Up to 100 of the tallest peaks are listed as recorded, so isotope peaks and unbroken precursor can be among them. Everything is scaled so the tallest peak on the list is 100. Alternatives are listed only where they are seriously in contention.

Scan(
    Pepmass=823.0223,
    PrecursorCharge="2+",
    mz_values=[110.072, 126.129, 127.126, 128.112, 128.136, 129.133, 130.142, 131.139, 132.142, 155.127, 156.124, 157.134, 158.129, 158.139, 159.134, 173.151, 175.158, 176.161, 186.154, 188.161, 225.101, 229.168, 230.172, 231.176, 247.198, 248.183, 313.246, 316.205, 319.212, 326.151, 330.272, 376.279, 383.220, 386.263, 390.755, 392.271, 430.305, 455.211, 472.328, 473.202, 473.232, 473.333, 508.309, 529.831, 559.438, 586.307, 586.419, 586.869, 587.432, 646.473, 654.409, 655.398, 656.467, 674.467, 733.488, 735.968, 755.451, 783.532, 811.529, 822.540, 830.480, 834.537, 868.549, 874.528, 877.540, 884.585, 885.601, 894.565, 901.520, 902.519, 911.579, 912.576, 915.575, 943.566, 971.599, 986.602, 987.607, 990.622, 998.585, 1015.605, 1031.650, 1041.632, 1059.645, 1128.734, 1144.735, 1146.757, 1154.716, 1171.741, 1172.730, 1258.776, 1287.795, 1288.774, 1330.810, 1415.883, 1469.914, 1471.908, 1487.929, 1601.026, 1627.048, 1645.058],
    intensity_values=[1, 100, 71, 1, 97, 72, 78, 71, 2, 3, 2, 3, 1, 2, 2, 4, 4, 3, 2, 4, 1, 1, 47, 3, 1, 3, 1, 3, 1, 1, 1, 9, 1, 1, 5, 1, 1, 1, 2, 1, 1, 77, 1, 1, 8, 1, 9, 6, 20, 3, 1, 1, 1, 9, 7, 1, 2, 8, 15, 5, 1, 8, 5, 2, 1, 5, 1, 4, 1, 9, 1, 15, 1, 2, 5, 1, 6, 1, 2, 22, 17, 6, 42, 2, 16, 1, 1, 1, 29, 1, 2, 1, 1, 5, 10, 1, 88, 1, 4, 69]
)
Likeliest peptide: [+229.1629]-K[+229.1629]SHTFLPK[+229.1629] (prob. 0.99)
Molecular formula: C69[13C]12H132N15[15N]3O17
Monoisotopic mass: 1644.0331 Da
Cleavages seen: 7 of 7
Protein: 2',3'-cyclic-nucleotide 3'-phosphodiesterase (Cnp, P16330)
Residues: 8-15
Protein's organism: Mus musculus
Observed mass: 1644.030 Da
Stretches of unproven order: none
Peak annotations: y1 (376.279); y2 (473.333); y3 (586.419); y4 (733.488); y5 (834.537); y6 (971.599); b1 (587.432); b2 (674.467); b3 (811.529); b4 (912.576); b5 (1059.645); b6 (1172.730); b6++ (586.869); b4-H2O (894.565); b5-H2O (1041.632); b6-H2O (1154.716); a1 (559.438); a2 (646.473); a3 (783.532); a4 (884.585); a5 (1031.650); a6 (1144.735); precursor (1645.058); int. SH (225.101); int. SHT (326.151); imm(H) (110.072); cleaved tag (230.172); tag reporter (126.129); tag reporter (127.126); tag reporter (128.136); tag reporter (129.133); tag reporter (130.142); tag reporter (131.139); tag reporter M+1 (132.142); cleaved tag M+1 (231.176)

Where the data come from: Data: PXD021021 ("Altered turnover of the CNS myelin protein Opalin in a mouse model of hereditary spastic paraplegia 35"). In terms of species, the sample is from Mus musculus. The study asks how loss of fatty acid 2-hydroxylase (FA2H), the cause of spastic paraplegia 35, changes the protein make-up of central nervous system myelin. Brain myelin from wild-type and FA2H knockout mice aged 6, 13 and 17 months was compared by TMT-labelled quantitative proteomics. Protease for the digest: trypsin. What were the spectra measured on? LTQ Orbitrap Velos. Multiply charged fragments may be listed at their singly charged m/z, since the data were charge-deconvoluted.